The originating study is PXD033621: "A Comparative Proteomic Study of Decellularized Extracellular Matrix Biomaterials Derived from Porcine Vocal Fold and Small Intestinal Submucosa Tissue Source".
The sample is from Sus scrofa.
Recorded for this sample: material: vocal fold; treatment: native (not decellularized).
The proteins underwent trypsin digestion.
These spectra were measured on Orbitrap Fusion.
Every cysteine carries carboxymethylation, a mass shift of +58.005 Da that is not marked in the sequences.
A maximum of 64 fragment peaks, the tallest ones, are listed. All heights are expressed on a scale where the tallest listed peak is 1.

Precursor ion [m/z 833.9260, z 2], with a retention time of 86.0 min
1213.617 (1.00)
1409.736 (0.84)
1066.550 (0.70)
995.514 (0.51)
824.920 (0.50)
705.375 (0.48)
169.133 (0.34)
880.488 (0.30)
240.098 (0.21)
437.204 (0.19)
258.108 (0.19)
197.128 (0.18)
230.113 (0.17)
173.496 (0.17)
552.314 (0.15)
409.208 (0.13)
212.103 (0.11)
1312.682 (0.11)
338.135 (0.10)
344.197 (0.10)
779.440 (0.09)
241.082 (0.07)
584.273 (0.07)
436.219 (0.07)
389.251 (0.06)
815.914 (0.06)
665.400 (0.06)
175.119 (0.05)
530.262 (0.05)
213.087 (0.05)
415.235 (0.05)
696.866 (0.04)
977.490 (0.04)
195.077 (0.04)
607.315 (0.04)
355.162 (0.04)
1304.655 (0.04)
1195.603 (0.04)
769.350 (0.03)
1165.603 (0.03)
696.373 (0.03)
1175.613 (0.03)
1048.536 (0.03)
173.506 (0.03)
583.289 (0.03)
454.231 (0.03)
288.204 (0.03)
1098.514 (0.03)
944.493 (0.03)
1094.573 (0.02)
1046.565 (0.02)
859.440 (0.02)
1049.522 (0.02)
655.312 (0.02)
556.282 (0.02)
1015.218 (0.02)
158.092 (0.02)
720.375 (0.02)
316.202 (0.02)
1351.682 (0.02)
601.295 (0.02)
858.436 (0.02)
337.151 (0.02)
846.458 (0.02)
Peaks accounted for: 1213.62 y10; 1409.74 y12; 1066.55 y9; 995.51 y8; 824.92 precursor-18^2; 705.38 y12^2; 169.13 PV-28 internal; 880.49 y7; 240.10 b2-18; 437.20 b4-17; 258.11 b2; 197.13 PV internal; 230.11 a2; 552.31 y4; 1312.68 y11; 338.14 b3-17; 344.20 PVF internal; 779.44 y6; 241.08 b2-17; 584.27 b5-17; 436.22 b4-18; 389.25 y3; 665.40 y5; 175.12 y1; 530.26 PVFAD internal; 415.24 PVFA internal; 696.87 y12-17^2; 607.32 y10^2; 355.16 b3; 1195.60 y10-18; 769.35 b7-18; 696.37 y12-18^2; 1048.54 y9-18; 583.29 b5-18; 454.23 b4; 288.20 y2; 1098.51 b10-17; 1049.52 y9-17; 655.31 b6-17; 158.09 y1-17; 601.30 b5; 337.15 b3-18
Possible peptides:
#1 QEPVFADTNIYTLR - 99%
PTMs: none
Calculated mass: 1665.8362 Da
Mass error: +0.7 ppm
Bonds covered: 12 of 13
Order not shown by the fragments: Q1-E2